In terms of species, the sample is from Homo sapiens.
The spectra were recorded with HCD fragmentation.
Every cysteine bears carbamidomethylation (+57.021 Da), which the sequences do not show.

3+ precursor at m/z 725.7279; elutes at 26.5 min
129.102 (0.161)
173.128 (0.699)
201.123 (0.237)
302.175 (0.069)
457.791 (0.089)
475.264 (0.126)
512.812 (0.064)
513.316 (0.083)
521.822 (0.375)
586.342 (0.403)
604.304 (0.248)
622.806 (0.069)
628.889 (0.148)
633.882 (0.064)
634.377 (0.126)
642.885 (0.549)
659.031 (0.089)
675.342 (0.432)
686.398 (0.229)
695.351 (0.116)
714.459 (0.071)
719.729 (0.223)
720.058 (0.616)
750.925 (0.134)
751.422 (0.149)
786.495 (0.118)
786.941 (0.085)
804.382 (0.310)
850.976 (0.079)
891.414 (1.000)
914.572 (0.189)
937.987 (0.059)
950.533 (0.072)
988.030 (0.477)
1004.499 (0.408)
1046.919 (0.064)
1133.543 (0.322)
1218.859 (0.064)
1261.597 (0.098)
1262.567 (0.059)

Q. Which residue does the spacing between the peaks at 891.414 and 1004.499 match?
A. Taking the difference yields 113.085, in agreement with leucine or isoleucine (L/I), residue mass 113.084.

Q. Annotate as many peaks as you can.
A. y4 475.264, y5 +E 604.304, y6 +A 675.342, y7 +E 804.382, y8 +S 891.414, y9 +L 1004.499, y10 +E 1133.543, y11 +Q 1261.597, y12²⁺ +K 695.351, y17²⁺ 988.030, b2 +SI 201.123, b3 +T 302.175, b8 914.572, b8²⁺ 457.791, b9²⁺ +Q 521.822, b10²⁺ +E 586.342, b11²⁺ +L 642.885, b12²⁺ +S 686.398, b13²⁺ +E 750.925, b9-H2O²⁺ 512.812, b11-H2O²⁺ 633.882, b11-NH3²⁺ 634.377, a2 173.128, precursor-H2O³⁺ 719.729, precursor-NH3³⁺ 720.058, b9-H2O²⁺ 13C 513.316, b13²⁺ 13C 751.422

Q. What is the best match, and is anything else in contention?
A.
  SITVRTKKQELSEAEQATR	99%

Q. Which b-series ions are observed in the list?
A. b2, b3, b8, b9, b10, b11, b12 and b13.

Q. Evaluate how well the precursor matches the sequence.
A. The calculated m/z equals 725.7291; accordingly, the error equals -1.7 ppm.